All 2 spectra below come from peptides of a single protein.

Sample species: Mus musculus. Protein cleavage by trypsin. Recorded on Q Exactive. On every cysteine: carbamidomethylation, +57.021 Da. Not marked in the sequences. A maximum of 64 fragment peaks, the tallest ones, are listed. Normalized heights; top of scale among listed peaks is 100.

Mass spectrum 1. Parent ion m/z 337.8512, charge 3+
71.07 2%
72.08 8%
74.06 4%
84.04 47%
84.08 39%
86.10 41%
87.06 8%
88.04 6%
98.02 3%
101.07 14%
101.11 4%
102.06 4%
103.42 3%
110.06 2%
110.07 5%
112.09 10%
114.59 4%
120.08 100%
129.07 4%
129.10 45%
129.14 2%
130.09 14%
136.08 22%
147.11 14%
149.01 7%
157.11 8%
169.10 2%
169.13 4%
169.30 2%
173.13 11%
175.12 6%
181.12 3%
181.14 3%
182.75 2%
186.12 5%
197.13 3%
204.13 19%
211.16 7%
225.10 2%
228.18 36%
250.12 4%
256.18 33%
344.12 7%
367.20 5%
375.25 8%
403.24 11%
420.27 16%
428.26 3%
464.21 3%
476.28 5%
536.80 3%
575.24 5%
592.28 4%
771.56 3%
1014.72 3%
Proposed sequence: RVFQNYGK
Estimated confidence: 95%
Labelled peaks: 147.11 = y1, 74.06 = y1^2, 204.13 = y2, 367.20 = y3, 256.18 = b2, 403.24 = b3, 129.10 = y1-H2O, 130.09 = y1-NH3, 186.12 = y2-H2O, 464.21 = y4-NH3, 592.28 = y5-NH3, 120.08 = b2-NH3^2, 228.18 = a2, 375.25 = a3, 72.08 = immonium V, 84.04 = immonium Q-NH3, 84.08 = immonium K-NH3, 87.06 = immonium N, 101.07 = immonium Q, 101.11 = immonium K, 112.09 = immonium R-NH3, 136.08 = immonium Y

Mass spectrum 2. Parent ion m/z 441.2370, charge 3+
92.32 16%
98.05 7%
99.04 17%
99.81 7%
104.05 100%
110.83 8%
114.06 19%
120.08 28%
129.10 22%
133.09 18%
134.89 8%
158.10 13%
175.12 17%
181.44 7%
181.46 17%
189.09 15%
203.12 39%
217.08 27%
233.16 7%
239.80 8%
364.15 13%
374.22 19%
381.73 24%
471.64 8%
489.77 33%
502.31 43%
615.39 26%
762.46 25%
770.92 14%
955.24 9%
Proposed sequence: (+42.01)-AMVSEFLKQAR
Estimated confidence: 99%
Labelled peaks: 175.12 = y1, 374.22 = y3, 502.31 = y4, 615.39 = y5, 762.46 = y6, 381.73 = y6^2, 489.77 = y8^2, 114.06 = b1, 189.09 = int SE-CO, 217.08 = int SE, 364.15 = int SEF, 104.05 = immonium M, 120.08 = immonium F

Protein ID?
Annexin A1 (Anxa1, P10107).

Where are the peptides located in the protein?
AMVSEFLKQAR (2-12), RVFQNYGK (235-242).

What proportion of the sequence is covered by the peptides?
5% (19 of 346 residues).